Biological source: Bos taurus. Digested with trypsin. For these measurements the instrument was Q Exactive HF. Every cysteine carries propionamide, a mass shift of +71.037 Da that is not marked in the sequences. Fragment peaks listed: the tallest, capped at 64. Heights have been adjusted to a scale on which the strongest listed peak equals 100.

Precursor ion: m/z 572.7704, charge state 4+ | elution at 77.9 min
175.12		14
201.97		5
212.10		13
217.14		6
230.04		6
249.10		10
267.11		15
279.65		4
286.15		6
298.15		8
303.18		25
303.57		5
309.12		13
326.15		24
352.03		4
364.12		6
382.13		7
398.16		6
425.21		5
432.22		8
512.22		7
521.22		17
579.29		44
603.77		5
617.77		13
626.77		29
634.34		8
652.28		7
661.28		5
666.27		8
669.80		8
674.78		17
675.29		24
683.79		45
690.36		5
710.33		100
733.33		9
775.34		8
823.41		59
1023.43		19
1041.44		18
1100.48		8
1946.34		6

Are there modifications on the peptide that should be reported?
No, none to report.

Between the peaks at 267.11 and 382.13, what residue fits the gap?
The interval measures 115.02 and matches aspartate (D), residue mass 115.03.

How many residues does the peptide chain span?
The peptide has 18 residues.

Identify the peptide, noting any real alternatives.
1) EHDFFHLDPNNVIMFEQR [confident, 99%]

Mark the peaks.
- y1, 175.12
- PN internal, 212.10
- b2-H2O, 249.10
- b2, 267.11
- y2-NH3, 286.15
- y2, 303.18
- PNN internal, 326.15
- b3-H2O, 364.12
- b3, 382.13
- b6-H2O 2+, 398.16
- PNNV internal, 425.21
- y3, 432.22
- b8-H2O 2+, 512.22
- b8 2+, 521.22
- y4, 579.29
- b10-H2O 2+, 617.77
- b10 2+, 626.77
- b11-H2O 2+, 674.78
- b11-NH3 2+, 675.29
- b11 2+, 683.79
- y5, 710.33
- b12 2+, 733.33
- y6, 823.41
- b8-H2O, 1023.43
- b8, 1041.44